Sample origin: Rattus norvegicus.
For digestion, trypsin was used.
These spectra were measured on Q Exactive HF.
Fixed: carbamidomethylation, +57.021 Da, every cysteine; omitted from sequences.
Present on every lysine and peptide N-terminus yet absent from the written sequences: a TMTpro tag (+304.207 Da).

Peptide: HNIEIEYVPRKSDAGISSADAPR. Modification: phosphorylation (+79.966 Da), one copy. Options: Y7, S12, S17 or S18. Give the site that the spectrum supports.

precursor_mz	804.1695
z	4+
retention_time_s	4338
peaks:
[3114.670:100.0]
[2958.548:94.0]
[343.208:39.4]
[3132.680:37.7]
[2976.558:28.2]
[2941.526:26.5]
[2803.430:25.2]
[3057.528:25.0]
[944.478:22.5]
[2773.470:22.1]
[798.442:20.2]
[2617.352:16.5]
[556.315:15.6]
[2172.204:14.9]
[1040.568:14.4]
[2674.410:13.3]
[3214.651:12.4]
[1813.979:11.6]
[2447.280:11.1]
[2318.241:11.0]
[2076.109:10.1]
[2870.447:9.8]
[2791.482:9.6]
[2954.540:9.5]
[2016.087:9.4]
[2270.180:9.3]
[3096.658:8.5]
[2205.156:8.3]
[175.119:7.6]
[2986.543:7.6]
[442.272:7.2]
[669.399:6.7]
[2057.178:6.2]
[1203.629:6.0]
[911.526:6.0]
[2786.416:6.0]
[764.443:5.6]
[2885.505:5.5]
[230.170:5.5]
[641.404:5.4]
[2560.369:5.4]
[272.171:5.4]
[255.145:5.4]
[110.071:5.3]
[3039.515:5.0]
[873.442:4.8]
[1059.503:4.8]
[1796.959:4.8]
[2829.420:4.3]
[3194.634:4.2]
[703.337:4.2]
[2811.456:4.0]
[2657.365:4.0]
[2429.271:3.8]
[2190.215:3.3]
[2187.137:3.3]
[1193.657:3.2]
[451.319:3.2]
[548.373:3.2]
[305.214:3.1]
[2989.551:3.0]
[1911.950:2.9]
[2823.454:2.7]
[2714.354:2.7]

S12 is the modified position, so the peptide reads HNIEIEYVPRKS(+79.97)DAGISSADAPR. The evidence from b7 at 1203.629 and y15 at 1911.950 fits S12 and not Y7. Putting the modification on S12 matches y9 at 873.442, y10 at 944.478 and b13 at 2270.180; putting it on S17 does not. A fit to y9 at 873.442, y10 at 944.478 and b13 at 2270.180 is obtained with S12 and not with S18.

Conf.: confident
Peak identities: [(175.119, "y1"), (272.171, "y2"), (343.208, "y3"), (703.337, "y7"), (873.442, "y9"), (944.478, "y10"), (1059.503, "y11"), (1911.950, "y15"), (442.272, "b1"), (556.315, "b2"), (669.399, "b3"), (798.442, "b4"), (911.526, "b5"), (1040.568, "b6"), (1203.629, "b7"), (2270.180, "b13"), (3039.515, "b22"), (255.145, "y2-NH3"), (1813.979, "y15-H3PO4"), (2076.109, "y17-H3PO4"), (2205.156, "y18-H3PO4"), (2318.241, "y19-H3PO4"), (2447.280, "y20-H3PO4"), (2560.369, "y21-H3PO4"), (2674.410, "y22-H3PO4"), (2057.178, "b12-H3PO4"), (2172.204, "b13-H3PO4"), (2773.470, "b20-H3PO4"), (641.404, "a3"), (110.071, "immonium H"), (305.214, "cleaved tag")]